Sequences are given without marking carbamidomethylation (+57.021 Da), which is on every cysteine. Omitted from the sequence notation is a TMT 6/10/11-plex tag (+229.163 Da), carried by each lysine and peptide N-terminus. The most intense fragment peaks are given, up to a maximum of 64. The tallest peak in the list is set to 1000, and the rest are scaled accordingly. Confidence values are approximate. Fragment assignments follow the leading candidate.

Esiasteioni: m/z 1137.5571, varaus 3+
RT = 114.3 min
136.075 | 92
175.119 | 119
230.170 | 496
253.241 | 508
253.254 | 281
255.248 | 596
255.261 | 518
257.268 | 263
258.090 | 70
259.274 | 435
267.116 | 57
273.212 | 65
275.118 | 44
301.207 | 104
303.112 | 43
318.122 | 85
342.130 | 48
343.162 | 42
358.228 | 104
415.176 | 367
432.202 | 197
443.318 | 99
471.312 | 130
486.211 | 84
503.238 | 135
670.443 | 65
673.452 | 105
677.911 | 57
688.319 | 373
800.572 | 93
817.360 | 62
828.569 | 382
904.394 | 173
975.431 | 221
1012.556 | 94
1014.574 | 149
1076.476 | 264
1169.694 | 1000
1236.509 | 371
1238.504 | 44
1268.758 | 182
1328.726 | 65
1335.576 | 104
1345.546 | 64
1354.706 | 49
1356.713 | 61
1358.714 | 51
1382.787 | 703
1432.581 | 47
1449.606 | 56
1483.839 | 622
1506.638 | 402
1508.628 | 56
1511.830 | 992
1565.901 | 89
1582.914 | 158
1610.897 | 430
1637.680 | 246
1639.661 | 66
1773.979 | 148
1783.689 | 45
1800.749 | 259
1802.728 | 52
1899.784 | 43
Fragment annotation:
- 175.12: y1 +R
- 432.20: y3 +PC
- 503.24: y4 +A
- 688.32: y6 +GQ
- 817.36: y7 +E
- 904.39: y8 +S
- 975.43: y9 +A
- 1076.48: y10 +T
- 1236.51: y11 +C
- 1335.58: y12 +V
- 1449.61: y13 +N
- 1506.64: y14 +G
- 1637.68: y15 +M
- 1800.75: y16 +Y
- 301.21: b1 +A
- 358.23: b2 +G
- 471.31: b3 +I
- 828.57: b4 +K
- 1169.69: b7 +PED
- 1268.76: b8 +V
- 1773.98: b12
- 318.12: y2-NH3
- 415.18: y3-NH3
- 486.21: y4-NH3
- 1432.58: y13-NH3
- 273.21: a1
- 443.32: a3
- 800.57: a4
- 258.09: internal PC
- 303.11: internal MGN
- 342.13: internal PED
- 343.16: internal VNE
- 136.08: imm(Y)
- 230.17: whole tag
Likeliest peptide: AGIKPEDVNEVYMGNVCTASEGQAPCR
Confidence: firm
Modifications: only the fixed ones
Formula: C137[13C]8H234N38[15N]2O48S3
Mass error: +0.7 ppm
Matched intensity: 50%
Cleavages seen: 20 of 26
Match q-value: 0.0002
Residues the ladder does not order: P5-D7, N9-V11, G22-Q23, P25-C26

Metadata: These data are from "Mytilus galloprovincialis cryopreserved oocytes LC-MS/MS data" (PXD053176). Sample from Mytilus galloprovincialis. Recorded for this sample: material: oocytes; multiplexed conditions: seawater control, DMSO 1.5 M, ethylene glycol 1.5 M, each cryoprotectant with flash freezing or monitored slow freezing; fraction: 3. Digestion was done with trypsin. Run on LTQ Orbitrap Elite.